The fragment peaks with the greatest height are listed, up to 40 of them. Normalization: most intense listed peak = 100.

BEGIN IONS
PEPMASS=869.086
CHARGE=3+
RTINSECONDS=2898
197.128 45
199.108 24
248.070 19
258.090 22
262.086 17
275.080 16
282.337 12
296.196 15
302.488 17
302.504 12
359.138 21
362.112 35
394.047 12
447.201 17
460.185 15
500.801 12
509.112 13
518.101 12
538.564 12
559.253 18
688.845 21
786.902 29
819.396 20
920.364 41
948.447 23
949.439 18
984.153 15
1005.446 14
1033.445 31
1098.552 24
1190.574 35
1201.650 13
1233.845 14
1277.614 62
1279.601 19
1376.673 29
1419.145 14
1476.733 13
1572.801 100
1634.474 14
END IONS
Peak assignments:
* 819.396 = y6
* 948.447 = y7
* 1190.574 = y9
* 1277.614 = y10
* 1376.673 = y11
* 688.845 = y11(2+)
* 1572.801 = y13
* 786.902 = y13(2+)
* 199.108 = b2
* 359.138 = b3
* 460.185 = b4
* 559.253 = b5
* 920.364 = b8
* 1033.445 = b9
* 1005.446 = a9
* 197.128 = internal-PV
* 248.070 = internal-SC(+57.02)
* 258.090 = internal-PC(+57.02)
* 262.086 = internal-C(+57.02)T
* 275.080 = internal-C(+57.02)N
* 296.196 = internal-PVV
* 362.112 = internal-SC(+57.02)N
ID: TPC(+57.02)TVSC(+57.02)NIPVVSGK(+57.02)EC(+57.02)EEIIR (0.70)
Measured neutral mass: 2604.236 Da

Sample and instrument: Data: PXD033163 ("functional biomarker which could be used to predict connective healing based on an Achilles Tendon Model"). Sample organism: Homo sapiens. Digestion was done with trypsin. The data were collected using HCD fragmentation.